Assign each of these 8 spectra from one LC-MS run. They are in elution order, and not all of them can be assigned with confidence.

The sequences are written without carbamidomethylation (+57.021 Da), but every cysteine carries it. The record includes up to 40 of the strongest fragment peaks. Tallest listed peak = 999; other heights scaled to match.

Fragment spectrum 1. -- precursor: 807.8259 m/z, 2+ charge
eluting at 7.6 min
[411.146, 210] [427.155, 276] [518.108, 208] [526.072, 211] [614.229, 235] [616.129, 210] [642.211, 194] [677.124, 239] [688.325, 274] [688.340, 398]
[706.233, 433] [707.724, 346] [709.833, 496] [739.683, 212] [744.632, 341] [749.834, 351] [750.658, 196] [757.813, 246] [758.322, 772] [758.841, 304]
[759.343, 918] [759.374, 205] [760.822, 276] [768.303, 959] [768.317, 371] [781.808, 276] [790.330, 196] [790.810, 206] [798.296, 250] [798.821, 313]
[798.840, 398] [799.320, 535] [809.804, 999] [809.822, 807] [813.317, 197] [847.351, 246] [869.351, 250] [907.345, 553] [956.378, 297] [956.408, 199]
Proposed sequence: QNSNSQSTPGSS[Phospho]GQR (confidence 45%); QNSNSQSTPGS[Phospho]SGQR (confidence 35%); QNSNSQST[Phospho]PGSSGQR (confidence 5%)
Observed mass: 1613.637 Da
Peaks accounted for, taking the likeliest candidate:
b(4)-NH3	427.155
y(5)	614.229
precursor-H3PO4++	758.841
y(7)	768.303
precursor-H2O++	798.821
precursor-NH3++	799.320
b(8)	847.351
y(8)	869.351
y(9)	956.378

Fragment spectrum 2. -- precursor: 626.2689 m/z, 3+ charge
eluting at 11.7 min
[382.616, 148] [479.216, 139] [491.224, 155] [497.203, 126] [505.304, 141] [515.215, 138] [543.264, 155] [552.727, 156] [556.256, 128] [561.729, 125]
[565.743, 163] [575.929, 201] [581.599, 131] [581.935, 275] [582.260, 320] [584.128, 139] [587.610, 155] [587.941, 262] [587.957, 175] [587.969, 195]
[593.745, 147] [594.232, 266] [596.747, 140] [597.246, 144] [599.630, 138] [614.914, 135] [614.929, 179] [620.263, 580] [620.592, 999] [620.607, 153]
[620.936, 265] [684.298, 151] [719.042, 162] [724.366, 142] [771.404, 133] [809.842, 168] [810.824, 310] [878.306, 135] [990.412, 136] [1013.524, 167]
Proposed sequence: QKHEY[Phospho]ELNST[Phospho]PDKK (confidence 50%); QKHEY[Phospho]ELNS[Phospho]TPDKK (confidence 40%)
From protein: Protein TASOR (TASOR, Q9UK61)
Observed mass: 1875.785 Da
Peaks accounted for, taking the likeliest candidate:
b(8)-H2O++	552.727
y(9)++	556.256
b(8)++	561.729
b(9)-NH3++	596.747
b(9)-NH3++ isotope	597.246
precursor-H2O+++	620.263
precursor-NH3+++	620.592
y(7)-H3PO4	771.404
y(12)++	810.824
b(6)-NH3	878.306
b(7)-H2O	990.412
y(9)-H3PO4	1013.524

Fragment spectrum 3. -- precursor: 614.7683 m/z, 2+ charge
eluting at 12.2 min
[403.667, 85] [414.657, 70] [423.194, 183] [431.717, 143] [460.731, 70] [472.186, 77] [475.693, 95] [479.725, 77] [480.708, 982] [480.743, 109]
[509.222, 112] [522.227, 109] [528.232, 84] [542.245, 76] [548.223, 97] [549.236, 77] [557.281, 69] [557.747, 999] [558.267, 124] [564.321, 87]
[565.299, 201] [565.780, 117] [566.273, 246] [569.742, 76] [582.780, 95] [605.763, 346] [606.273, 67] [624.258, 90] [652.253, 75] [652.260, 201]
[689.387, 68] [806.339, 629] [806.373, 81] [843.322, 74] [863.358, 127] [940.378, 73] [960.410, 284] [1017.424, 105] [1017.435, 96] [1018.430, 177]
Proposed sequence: GGPGPGPGPY[Phospho]HR (confidence 99%)
Explained intensity: 61%
From protein: Serine/threonine-protein phosphatase 1 regulatory subunit 10 (PPP1R10, Q96QC0)
Observed mass: 1227.522 Da
Peaks accounted for:
y(6)++	403.667
b(6)	423.194
y(8)++	480.708
y(9)++	509.222
y(10)-NH3++	549.236
y(10)++	557.747
precursor-H3PO4++	565.780
precursor-H2O++	605.763
y(4)	652.260
y(6)	806.339
y(7)	863.358
y(8)	960.410
y(9)	1017.435

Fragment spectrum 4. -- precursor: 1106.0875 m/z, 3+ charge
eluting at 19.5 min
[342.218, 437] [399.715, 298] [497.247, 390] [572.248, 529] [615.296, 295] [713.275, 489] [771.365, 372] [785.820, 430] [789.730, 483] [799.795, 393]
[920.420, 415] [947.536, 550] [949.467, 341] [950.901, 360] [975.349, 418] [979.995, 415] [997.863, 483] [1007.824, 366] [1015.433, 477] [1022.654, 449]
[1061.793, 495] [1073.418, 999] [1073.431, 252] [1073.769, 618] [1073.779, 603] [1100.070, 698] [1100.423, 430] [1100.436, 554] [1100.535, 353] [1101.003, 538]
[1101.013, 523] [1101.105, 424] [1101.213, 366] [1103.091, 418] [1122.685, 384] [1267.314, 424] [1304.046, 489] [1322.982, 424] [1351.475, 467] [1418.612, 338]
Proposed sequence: ELVGDTGSQEGDHEPS[Phospho]GS[Phospho]ETEEDTSSSPHR (confidence 30%); ELVGDTGSQEGDHEPS[Phospho]GSET[Phospho]EEDTSSSPHR (confidence 10%); ELVGDTGS[Phospho]QEGDHEPSGS[Phospho]ETEEDTSSSPHR (confidence 5%); ELVGDTGSQEGDHEPSGS[Phospho]ET[Phospho]EEDTSSSPHR (confidence 5%)
Observed mass: 3315.241 Da
Peaks accounted for, taking the likeliest candidate:
b(6)	615.296
y(7)	771.365
y(14)++	799.795
y(9)	1015.433
y(19)-H3PO4++	1073.418
precursor-H3PO4+++	1073.431
precursor-H3PO4+++ isotope	1073.769
precursor-H2O+++	1100.070
precursor-NH3+++	1100.423
y(23)++	1322.982
y(24)++	1351.475

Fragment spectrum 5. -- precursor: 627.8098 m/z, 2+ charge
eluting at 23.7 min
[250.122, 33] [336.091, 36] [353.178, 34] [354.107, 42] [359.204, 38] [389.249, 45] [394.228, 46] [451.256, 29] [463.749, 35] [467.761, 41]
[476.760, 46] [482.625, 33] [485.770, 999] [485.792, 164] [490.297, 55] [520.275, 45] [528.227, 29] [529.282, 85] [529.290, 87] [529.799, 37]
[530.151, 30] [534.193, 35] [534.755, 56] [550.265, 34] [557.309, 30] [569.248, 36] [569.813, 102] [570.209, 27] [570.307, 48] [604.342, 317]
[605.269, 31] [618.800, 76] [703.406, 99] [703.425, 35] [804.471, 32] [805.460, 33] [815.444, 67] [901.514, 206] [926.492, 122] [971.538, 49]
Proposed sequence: VSS[Phospho]PTVNTTLR (confidence 98%)
Explained intensity: 63%
From protein: Kinesin light chain 4 (KLC4, Q9NSK0)
Observed mass: 1253.605 Da
Peaks accounted for:
b(3)-H2O	336.091
b(4)-H3PO4	353.178
b(3)	354.107
y(3)	389.249
y(8)++	451.256
y(9)-H3PO4++	485.770
y(4)	490.297
y(10)-H3PO4++	529.282
b(5)-H2O	534.193
y(9)++	534.755
y(5)	604.342
precursor-H2O++	618.800
y(6)	703.406
y(7)	804.471
y(8)	901.514

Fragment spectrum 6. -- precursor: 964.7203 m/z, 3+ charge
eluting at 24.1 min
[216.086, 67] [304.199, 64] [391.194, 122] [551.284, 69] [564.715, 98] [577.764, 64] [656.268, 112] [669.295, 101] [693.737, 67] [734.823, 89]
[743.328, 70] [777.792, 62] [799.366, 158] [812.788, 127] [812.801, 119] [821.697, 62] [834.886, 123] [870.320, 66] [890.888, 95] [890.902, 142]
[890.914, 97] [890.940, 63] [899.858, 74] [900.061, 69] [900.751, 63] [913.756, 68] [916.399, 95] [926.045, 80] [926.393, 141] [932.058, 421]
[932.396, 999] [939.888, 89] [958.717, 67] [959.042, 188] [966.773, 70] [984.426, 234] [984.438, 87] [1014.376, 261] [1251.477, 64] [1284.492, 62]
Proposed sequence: RGPNYTSGYGTNSELS[Phospho]NPSET[Phospho]ESER (confidence 20%); RGPNYTSGYGTNSELS[Phospho]NPS[Phospho]ETESER (confidence 20%); RGPNYTSGYGTNS[Phospho]ELSNPSET[Phospho]ESER (confidence 15%); RGPNYTSGYGTNS[Phospho]ELSNPS[Phospho]ETESER (confidence 15%)
Observed mass: 2891.139 Da
Peaks accounted for, taking the likeliest candidate:
y(3)	391.194
y(9)++	564.715
b(11)++	577.764
b(13)-H2O++	669.295
b(15)++	799.366
y(13)++	812.788
b(17)-H3PO4++	890.902
y(16)-H3PO4++	899.858
y(8)-H3PO4	916.399
precursor-H3PO4+++	932.058
precursor-H3PO4+++ isotope	932.396
b(17)++	939.888
precursor-H2O+++	958.717
precursor-NH3+++	959.042
y(8)	1014.376
b(22)++	1251.477

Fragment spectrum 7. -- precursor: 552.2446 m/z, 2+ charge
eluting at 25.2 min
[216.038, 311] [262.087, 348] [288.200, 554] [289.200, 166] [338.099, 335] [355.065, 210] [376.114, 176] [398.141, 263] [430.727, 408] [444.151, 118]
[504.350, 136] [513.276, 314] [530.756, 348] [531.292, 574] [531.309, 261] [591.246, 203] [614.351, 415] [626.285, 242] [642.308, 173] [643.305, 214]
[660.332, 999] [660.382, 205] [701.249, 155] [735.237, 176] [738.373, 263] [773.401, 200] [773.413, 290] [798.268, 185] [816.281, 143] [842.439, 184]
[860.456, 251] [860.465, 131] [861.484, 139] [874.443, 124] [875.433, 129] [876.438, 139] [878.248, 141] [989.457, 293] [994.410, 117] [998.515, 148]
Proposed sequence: Y[Phospho]SLEQDIR (confidence 85%); YS[Phospho]LEQDIR (confidence 15%)
Explained intensity: 48%
From protein: Epidermal growth factor receptor substrate 15-like 1 (EPS15L1, Q9UBC2)
Observed mass: 1102.475 Da
Peaks accounted for, taking the likeliest candidate:
a(1)	216.038
y(2)	288.200
y(7)++	430.727
b(3)	444.151
y(4)-H2O	513.276
y(4)	531.292
y(5)-H2O	642.308
y(5)-NH3	643.305
y(5)	660.332
b(5)	701.249
y(6)	773.413
b(6)-H2O	798.268
b(6)	816.281
y(7)-H2O	842.439
y(7)	860.456

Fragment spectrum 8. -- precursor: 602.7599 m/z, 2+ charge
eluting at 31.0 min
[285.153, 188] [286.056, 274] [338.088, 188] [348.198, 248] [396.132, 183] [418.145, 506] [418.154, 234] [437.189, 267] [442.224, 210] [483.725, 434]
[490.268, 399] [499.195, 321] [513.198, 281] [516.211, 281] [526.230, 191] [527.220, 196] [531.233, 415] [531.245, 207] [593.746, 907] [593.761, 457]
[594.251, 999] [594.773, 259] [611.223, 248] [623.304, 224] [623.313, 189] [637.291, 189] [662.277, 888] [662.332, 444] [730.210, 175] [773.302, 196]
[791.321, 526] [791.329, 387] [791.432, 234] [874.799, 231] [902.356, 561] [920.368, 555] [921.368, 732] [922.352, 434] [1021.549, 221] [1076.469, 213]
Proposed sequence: QGVEEMLY[Phospho]R (confidence 99%)
Explained intensity: 42%
From protein: Condensin-2 complex subunit G2 (NCAPG2, Q86XI2)
Observed mass: 1203.505 Da
Peaks accounted for:
b(3)	285.153
y(2)	418.145
y(3)	531.233
precursor-H2O++	593.746
precursor-NH3++	594.251
y(4)	662.277
y(5)-H2O	773.302
y(5)	791.321
y(6)-H2O	902.356
y(6)	920.368
y(8)	1076.469

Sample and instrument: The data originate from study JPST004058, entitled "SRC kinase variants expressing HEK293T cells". Taxonomy: Homo sapiens. Sample conditions: strain: HEK293T; material: cell lysate; extract: TiO2 phosphopeptide enrichment. Protein cleavage by trypsin.